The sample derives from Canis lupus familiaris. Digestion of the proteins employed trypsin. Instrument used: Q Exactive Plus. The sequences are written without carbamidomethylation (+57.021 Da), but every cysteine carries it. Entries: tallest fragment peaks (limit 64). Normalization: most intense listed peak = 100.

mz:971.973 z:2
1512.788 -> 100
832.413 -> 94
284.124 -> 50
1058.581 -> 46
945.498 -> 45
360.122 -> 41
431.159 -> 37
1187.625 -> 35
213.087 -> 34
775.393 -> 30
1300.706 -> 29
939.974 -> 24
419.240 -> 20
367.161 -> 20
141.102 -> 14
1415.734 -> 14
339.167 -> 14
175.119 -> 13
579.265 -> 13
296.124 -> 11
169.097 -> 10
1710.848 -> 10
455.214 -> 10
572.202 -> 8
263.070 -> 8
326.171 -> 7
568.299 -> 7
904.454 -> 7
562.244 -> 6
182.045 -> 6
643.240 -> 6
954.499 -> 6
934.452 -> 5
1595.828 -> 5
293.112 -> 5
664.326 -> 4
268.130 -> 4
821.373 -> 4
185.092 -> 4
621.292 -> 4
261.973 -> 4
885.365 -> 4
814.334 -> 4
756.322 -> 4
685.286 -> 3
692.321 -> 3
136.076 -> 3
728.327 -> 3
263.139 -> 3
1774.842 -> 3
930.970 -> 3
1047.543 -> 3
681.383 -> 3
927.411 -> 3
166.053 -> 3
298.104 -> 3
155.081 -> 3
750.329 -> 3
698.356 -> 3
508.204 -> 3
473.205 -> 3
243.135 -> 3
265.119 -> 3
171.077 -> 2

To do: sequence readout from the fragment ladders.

Precursor record: m/z 971.973 | charge 2+ | neutral mass 1941.931 Da.

y series, reading in from the C-terminus, initial value water plus a proton (19.018):
y1 175.119: +156.101 = R
y3 419.240: +244.121 = a gap, perhaps F + P, or L/I + M
y4 579.265: +160.025 = C(+57.02)
y6 775.393: +196.128 = a gap, perhaps P + V
y7 832.413: +57.020 = G
y8 945.498: +113.085 = L/I
y9 1058.581: +113.083 = L/I
y10 1187.625: +129.044 = E
y11 1300.706: +113.081 = L/I
y12 1415.734: +115.028 = D
y13 1512.788: +97.054 = P
y15 1774.842: +262.054 = a gap, perhaps D + M(+15.99)
What is left from the last y ion to MH+: 168.10 = a gap, perhaps A + P

b ladder as read from the N-terminus, with a proton (1.007) as the base:
b2 169.097: +168.090 = a gap, perhaps A + P
b3 284.124: +115.027 = D
b4 431.159: +147.035 = M(+15.99)
b6 643.240: +212.081 = a gap, perhaps D + P
b7 756.322: +113.082 = L/I
b8 885.365: +129.043 = E

Partial sequence: <gap 168.090>DM[Oxidation]PDLELLG<gap 196.128>C<gap 244.121>R. Any L could be I.

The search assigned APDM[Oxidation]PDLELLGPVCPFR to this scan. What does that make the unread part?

AP accounts for the 168.090 gap (calc. 168.090).
PV accounts for the 196.128 gap (calc. 196.121).
PF accounts for the 244.121 gap (calc. 244.121).
The peptide's calculated mass is 1941.933 Da.

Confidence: very strong, 99%
Peak identities: 141.102 -> a2; 155.081 -> int. GP; 169.097 -> b2; 175.119 -> y1; 185.092 -> int. PD-CO; 213.087 -> int. PD; 243.135 -> int. LE; 263.070 -> int. DM[Oxidation]; 284.124 -> b3; 326.171 -> int. PDL; 360.122 -> int. PDM[Oxidation]; 367.161 -> b4-CH4SO; 419.240 -> y3; 431.159 -> b4; 455.214 -> int. PDLE; 473.205 -> int. M[Oxidation]PDL; 562.244 -> y4-NH3; 568.299 -> int. PDLEL; 572.202 -> int. PDM[Oxidation]PD; 579.265 -> y4; 643.240 -> b6; 681.383 -> int. PDLELL; 685.286 -> int. PDM[Oxidation]PDL; 692.321 -> b7-CH4SO; 728.327 -> a7; 756.322 -> b7; 775.393 -> y6; 821.373 -> b8-CH4SO; 832.413 -> y7; 885.365 -> b8; 934.452 -> b9-CH4SO; 939.974 -> parent-CH4SO^2; 945.498 -> y8; 1047.543 -> b10-CH4SO; 1058.581 -> y9; 1187.625 -> y10; 1300.706 -> y11; 1415.734 -> y12; 1512.788 -> y13; 1595.828 -> y14-CH4SO; 1710.848 -> y15-CH4SO; 1774.842 -> y15